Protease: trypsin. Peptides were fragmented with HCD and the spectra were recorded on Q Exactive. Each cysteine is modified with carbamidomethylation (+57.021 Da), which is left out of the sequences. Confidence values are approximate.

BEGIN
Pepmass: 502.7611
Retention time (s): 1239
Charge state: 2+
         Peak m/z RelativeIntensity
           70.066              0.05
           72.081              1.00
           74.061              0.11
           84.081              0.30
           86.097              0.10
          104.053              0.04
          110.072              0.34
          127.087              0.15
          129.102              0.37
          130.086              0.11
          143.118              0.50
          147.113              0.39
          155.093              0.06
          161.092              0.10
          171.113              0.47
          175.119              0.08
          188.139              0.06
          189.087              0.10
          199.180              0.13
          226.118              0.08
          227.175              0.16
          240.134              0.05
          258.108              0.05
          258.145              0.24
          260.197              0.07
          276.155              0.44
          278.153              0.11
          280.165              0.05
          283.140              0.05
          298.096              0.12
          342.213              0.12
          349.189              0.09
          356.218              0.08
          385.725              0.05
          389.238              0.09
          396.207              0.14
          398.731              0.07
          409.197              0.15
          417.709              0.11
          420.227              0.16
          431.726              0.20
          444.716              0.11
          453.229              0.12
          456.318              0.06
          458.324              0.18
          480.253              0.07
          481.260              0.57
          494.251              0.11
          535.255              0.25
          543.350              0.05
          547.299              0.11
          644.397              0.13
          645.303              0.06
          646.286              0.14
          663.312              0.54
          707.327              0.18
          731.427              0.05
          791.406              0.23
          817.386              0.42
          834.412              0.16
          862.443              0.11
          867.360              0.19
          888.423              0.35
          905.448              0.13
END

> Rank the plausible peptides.
VAK[+43.0058]QDAAMK 90%

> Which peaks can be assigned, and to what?
y1 147.113; y2 278.153; y3 349.189; y4 420.227; y5 535.255; y6 663.312; y7 834.412; y7 2+ 417.709; y8 905.448; y8 2+ 453.229; b2 171.113; b3 342.213; y1-H2O 129.102; y1-NH3 130.086; y6-H2O 645.303; y6-NH3 646.286; y7-NH3 817.386; y7-NH3 2+ 409.197; y8-NH3 888.423; y8-NH3 2+ 444.716; a2 143.118; p-NH3 2+ 494.251; int(DAA) 258.108; immonium V 72.081; immonium K-NH3 84.081; immonium M 104.053